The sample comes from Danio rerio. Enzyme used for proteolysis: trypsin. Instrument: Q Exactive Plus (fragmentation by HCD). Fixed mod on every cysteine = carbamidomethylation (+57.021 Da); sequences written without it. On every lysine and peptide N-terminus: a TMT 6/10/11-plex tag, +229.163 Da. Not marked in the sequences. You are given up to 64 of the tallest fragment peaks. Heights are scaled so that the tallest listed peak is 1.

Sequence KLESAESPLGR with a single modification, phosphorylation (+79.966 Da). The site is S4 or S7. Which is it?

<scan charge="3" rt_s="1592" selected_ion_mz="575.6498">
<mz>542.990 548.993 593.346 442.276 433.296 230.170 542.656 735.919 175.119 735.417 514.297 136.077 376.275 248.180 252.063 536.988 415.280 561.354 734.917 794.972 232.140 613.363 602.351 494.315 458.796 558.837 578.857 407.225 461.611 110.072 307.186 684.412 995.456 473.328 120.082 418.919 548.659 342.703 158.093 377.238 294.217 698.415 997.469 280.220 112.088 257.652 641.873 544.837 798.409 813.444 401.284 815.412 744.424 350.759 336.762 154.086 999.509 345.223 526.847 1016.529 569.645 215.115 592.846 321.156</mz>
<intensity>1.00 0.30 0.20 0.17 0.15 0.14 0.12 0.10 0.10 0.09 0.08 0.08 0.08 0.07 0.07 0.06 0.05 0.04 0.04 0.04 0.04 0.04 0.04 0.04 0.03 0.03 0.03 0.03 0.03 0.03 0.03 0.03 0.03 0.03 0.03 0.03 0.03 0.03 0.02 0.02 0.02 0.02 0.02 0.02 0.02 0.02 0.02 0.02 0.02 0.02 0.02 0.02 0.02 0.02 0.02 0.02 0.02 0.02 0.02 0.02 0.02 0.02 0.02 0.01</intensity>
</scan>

The peptide is KLESAES[+79.9663]PLGR; the site is S7. The modification must be on S7, not on S4, to fit b4²⁺ at 458.796, b5²⁺ at 494.315 and b6²⁺ at 558.837.

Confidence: 0.99
Interpreted peaks: 175.119 -> y1, 232.140 -> y2, 345.223 -> y3, 442.276 -> y4, 294.217 -> b1²⁺, 350.759 -> b2²⁺, 415.280 -> b3²⁺, 458.796 -> b4²⁺, 494.315 -> b5²⁺, 558.837 -> b6²⁺, 158.093 -> y1-NH3, 215.115 -> y2-NH3, 798.409 -> y8-H3PO4, 593.346 -> b7-H3PO4²⁺, 641.873 -> b8-H3PO4²⁺, 698.415 -> b9-H3PO4²⁺, 542.990 -> p-H3PO4³⁺, 569.645 -> p-H2O³⁺, 112.088 -> Imm-R-NH3, 230.170 -> tag ion